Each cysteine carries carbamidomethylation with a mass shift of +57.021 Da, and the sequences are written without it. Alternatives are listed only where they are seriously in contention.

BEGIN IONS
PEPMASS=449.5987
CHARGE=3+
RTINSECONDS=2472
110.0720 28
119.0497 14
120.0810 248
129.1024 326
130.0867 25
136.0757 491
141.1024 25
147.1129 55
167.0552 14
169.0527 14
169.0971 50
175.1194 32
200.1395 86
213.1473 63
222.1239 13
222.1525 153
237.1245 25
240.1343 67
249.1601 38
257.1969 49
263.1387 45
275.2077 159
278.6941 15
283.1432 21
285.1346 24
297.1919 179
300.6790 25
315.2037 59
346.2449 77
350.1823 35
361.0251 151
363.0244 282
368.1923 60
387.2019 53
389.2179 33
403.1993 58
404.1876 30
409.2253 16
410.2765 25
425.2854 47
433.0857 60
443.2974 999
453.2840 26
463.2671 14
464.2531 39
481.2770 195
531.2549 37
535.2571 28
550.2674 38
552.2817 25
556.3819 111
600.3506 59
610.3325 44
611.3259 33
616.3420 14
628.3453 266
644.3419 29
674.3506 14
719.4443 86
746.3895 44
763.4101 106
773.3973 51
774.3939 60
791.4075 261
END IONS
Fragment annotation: 147.1129 = y1 +K | 275.2077 = y2 +K | 346.2449 = y3 +A | 443.2974 = y4 +P | 222.1525 = y4++ | 556.3819 = y5 +L | 278.6941 = y5++ | 719.4443 = y6 +Y | 240.1343 = b2 +[Gln->pyro-Glu]-QK | 368.1923 = b3 +Q | 481.2770 = b4 +L | 628.3453 = b5 +F | 791.4075 = b6 +Y | 129.1024 = y1-H2O | 130.0867 = y1-NH3 | 257.1969 = y2-H2O | 425.2854 = y4-H2O | 222.1239 = b2-H2O | 350.1823 = b3-H2O | 463.2671 = b4-H2O | 464.2531 = b4-NH3 | 610.3325 = b5-H2O | 773.3973 = b6-H2O | 387.2019 = b6-H2O++ | 453.2840 = a4 | 600.3506 = a5 | 763.4101 = a6 | 141.1024 = int(PA-CO) | 169.0971 = int(PA) | 200.1395 = int(AK) | 297.1919 = int(PAK) | 389.2179 = int(QLF) | 410.2765 = int(LPAK) | 552.2817 = int(QLFY) | 120.0810 = immonium F | 136.0757 = immonium Y
Peptide candidates:
1. [Gln->pyro-Glu]-QKQLFYLPAKK, 0.99
Modifications: cyclisation to pyroglutamate on the N-terminus; Mass error: -1.1 ppm; From protein: Mortality factor 4-like protein 1 (MORF4L1, Q9UBU8); Precursor neutral mass: 1345.774 Da; Stretches of unproven order: Q1-K2

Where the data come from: Sample source (organism): Homo sapiens. Digestion: trypsin. The data were collected using HCD fragmentation.